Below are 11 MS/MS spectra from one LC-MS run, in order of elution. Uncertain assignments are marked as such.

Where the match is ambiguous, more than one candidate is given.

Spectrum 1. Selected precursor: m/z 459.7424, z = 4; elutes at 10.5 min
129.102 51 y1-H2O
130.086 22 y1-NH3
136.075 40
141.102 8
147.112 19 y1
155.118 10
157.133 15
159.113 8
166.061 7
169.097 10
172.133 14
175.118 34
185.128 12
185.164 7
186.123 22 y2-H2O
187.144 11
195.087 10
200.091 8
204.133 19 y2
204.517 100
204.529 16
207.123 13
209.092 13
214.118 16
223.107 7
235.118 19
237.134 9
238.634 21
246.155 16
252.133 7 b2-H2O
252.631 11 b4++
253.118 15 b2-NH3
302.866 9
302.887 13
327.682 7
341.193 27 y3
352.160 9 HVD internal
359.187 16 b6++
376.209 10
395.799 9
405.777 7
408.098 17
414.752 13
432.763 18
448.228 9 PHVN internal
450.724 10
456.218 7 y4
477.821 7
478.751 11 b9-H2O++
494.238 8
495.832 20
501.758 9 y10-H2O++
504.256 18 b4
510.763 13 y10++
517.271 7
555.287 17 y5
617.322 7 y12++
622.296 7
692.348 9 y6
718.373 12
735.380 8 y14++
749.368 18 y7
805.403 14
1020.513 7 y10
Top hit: [Delta:H(2)C(2)]-DKPHVNVGTIGHVDHGK, probable, 90%
Error: -1.8 ppm
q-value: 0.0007
Order taken from the database: D1-P3, G8-I10

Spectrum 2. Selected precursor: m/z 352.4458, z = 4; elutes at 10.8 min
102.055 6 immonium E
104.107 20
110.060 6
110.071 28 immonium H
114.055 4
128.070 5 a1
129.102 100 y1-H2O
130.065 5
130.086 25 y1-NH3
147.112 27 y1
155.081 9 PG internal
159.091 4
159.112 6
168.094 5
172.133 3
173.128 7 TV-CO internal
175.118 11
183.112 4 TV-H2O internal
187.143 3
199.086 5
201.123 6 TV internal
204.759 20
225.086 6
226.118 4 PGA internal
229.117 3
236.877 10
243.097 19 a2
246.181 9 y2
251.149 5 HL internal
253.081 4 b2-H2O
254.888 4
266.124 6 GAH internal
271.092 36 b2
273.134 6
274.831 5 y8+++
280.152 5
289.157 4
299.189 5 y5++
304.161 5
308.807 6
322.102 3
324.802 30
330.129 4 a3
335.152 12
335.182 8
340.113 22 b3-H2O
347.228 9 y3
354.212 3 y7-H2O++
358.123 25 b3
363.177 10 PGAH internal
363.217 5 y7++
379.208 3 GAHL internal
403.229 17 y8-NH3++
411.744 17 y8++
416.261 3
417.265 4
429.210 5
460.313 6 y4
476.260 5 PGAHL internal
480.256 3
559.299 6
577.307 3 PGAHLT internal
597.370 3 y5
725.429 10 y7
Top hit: [Delta:H(2)C(2)]-EDSVKPGAHLTVK, probable, 85%
Error: -1.7 ppm
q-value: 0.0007
Order taken from the database: E1-D2, V4-K5, G7-A8

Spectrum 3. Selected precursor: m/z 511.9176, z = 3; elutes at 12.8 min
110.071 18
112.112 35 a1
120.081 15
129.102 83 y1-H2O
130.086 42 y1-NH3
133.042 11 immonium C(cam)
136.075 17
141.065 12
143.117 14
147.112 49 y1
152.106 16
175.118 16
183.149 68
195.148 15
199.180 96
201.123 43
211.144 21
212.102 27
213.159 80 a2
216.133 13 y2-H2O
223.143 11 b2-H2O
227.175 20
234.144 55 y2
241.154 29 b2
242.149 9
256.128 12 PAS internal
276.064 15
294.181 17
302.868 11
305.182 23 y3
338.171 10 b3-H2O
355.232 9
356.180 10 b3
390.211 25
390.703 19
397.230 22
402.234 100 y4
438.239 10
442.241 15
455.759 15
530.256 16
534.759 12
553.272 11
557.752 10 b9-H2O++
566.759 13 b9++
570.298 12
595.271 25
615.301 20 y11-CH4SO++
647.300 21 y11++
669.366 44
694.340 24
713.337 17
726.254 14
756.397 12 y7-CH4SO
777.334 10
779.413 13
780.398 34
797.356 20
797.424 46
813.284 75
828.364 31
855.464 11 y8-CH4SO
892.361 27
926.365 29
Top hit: [Delta:H(2)C(2)]-LTDC[Carbamidomethyl]VVM[Oxidation]RDPASK, probable, 85%
Error: -1.1 ppm
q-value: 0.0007
Order taken from the database: L1-T2, C4-D9

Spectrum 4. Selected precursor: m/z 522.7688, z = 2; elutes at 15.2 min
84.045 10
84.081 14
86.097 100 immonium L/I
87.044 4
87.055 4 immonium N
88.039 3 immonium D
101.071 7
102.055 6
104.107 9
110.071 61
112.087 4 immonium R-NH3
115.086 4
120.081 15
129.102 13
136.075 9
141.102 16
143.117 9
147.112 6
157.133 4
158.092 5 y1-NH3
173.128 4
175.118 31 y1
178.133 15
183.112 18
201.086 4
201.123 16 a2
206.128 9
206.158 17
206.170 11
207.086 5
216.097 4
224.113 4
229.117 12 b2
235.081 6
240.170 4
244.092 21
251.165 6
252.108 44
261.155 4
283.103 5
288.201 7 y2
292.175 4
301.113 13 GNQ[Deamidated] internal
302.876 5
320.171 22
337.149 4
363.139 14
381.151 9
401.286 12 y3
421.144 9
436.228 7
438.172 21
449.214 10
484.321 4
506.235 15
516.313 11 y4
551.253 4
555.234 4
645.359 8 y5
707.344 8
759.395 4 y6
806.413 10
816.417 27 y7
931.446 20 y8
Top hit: LDGNQ[Deamidated]DLIR, probable, 95%; else LDGN[Deamidated]QDLIR, unlikely, 5%
Same sequence; the site is what is uncertain.
Error: -1.6 ppm
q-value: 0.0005
Order taken from the database: none

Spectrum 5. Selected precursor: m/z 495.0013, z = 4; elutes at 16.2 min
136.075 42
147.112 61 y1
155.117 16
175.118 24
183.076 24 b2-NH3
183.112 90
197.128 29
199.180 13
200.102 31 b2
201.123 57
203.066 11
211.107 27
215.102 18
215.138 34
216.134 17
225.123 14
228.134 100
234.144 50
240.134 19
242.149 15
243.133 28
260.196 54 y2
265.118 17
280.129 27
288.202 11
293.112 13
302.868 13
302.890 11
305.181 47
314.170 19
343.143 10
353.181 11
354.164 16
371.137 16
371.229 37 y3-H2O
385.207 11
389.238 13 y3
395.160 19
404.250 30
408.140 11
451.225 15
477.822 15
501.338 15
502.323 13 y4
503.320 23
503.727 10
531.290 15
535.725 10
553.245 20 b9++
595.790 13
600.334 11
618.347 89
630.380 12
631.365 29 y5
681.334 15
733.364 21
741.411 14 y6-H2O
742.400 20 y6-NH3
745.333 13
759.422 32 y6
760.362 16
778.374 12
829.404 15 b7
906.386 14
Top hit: AQKDEEKM[Oxidation]EIQEIQ[Deamidated]LK, confident, 98%
Error: -0.6 ppm
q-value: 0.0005
Order taken from the database: A1-Q2, K3-K7, M8-E9

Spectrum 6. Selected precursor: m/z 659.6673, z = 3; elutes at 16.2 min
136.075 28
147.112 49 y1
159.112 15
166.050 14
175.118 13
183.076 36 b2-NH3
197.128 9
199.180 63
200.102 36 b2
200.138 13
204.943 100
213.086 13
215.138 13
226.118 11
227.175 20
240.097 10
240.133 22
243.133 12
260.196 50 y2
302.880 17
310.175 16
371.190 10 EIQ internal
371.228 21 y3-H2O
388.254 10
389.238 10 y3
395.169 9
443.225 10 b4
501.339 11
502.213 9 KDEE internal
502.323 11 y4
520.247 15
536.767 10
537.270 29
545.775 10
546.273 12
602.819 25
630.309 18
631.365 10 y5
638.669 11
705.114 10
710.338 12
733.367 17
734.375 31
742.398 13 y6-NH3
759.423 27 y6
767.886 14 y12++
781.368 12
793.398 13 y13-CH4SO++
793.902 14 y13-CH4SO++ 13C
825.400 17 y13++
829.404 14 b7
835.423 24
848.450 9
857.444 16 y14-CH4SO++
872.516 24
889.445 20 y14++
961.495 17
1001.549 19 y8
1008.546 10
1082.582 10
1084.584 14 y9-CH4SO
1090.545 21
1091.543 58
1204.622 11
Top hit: AQKDEEKM[Oxidation]EIQEIQ[Deamidated]LK, probable, 95%
Error: +1.4 ppm
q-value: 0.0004
Order taken from the database: A1-Q2, E5-K7, E9-I10

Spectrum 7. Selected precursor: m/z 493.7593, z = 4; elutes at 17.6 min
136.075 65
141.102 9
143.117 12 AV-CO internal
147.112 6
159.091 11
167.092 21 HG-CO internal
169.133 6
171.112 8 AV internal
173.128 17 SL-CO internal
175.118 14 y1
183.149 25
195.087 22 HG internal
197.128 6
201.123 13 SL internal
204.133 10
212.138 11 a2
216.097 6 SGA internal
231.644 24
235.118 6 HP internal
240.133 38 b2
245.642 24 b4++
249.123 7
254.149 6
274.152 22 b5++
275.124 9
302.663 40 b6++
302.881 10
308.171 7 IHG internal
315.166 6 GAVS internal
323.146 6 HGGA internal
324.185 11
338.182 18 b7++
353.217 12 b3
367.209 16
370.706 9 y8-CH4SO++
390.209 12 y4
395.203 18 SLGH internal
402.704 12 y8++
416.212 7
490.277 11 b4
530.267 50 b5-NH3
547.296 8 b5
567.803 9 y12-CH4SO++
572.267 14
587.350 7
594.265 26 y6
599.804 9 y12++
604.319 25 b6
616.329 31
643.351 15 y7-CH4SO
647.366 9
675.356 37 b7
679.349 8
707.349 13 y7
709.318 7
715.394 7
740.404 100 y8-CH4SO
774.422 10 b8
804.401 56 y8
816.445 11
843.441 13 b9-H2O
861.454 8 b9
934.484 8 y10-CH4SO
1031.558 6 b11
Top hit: [Delta:H(2)C(2)]-VNIHGGAVSLGHPIGM[Oxidation]SGAR, probable, 85%
Error: -1.4 ppm
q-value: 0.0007
Order taken from the database: V1-N2, L10-G11, G15-M16, S17-A19

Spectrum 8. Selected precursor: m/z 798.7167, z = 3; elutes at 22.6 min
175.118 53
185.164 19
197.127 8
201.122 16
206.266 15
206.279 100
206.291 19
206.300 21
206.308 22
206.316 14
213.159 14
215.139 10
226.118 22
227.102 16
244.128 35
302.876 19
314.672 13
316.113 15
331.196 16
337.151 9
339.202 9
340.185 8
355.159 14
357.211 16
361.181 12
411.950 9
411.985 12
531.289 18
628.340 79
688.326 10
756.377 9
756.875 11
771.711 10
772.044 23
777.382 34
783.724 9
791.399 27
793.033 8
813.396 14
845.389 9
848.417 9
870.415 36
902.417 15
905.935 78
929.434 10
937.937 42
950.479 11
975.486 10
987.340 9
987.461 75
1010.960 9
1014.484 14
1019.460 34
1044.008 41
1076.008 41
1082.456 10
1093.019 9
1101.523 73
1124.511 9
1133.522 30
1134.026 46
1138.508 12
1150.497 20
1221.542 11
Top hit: unidentified

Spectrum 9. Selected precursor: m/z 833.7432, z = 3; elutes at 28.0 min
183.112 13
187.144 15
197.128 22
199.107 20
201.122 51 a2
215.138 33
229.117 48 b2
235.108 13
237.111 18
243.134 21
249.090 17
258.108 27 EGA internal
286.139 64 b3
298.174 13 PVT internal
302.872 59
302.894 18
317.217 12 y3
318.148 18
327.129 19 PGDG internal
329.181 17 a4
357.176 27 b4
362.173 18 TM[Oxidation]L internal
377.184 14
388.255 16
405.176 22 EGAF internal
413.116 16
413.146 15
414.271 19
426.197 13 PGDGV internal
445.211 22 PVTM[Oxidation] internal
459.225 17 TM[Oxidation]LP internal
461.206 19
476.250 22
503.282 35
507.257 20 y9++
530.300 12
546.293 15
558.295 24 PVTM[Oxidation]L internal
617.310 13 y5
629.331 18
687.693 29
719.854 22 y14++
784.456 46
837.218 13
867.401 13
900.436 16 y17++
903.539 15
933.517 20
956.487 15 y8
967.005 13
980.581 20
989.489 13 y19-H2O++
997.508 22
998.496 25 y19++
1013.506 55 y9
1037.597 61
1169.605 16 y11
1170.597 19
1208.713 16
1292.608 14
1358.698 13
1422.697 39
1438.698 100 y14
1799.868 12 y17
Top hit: VEGAFPVTM[Oxidation]LPGDGVGPELM[Dioxidation]HAVK, possible, 40%

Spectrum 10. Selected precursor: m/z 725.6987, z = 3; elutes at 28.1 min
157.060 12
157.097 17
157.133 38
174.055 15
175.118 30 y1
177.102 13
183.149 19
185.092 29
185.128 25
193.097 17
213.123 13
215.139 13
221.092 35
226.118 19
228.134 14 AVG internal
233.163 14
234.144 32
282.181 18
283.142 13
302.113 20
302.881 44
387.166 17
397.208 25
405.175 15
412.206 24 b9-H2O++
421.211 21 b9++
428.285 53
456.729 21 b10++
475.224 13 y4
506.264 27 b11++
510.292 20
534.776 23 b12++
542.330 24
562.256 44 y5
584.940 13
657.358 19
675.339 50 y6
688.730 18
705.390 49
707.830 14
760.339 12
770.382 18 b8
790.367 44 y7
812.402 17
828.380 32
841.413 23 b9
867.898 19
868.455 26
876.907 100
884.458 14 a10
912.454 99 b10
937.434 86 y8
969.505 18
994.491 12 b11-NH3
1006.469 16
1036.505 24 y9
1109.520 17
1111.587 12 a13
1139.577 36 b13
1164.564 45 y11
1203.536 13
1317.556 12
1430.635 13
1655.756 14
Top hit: [Delta:H(2)C(2)]-RGTGGVDTAAVGAVFDISNADR, possible, 55%

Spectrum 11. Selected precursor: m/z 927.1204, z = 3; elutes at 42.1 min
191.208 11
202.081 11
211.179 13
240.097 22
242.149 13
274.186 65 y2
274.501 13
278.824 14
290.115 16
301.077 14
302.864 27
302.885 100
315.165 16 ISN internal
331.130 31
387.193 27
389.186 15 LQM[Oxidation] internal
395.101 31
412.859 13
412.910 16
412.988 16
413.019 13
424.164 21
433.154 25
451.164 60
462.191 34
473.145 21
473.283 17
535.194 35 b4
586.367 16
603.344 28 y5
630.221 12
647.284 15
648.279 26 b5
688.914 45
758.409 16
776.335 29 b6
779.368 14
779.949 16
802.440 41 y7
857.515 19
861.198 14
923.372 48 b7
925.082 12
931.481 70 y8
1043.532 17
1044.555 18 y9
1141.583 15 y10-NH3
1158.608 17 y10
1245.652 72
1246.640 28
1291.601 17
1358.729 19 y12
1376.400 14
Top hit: [Delta:H(2)C(2)]-YC[Carbamidomethyl]GQLQM[Oxidation]IQEQISNLEAQITDVR, probable, 85%
Error: +2.8 ppm
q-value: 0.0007
Order taken from the database: Y1-Q4, I8-Q11, I12-S13, A17-Q18, I19-D21, V22-R23

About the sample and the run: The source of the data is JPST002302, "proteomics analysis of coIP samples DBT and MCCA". The sample is from Mus musculus. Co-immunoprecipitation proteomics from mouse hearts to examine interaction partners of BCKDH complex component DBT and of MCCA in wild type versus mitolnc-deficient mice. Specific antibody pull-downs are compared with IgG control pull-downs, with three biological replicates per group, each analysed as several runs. Conditions of this sample: treatment: anti-MCCA antibody pull-down. enzyme=trypsin. Instrument: Q Exactive; fragmentation: HCD.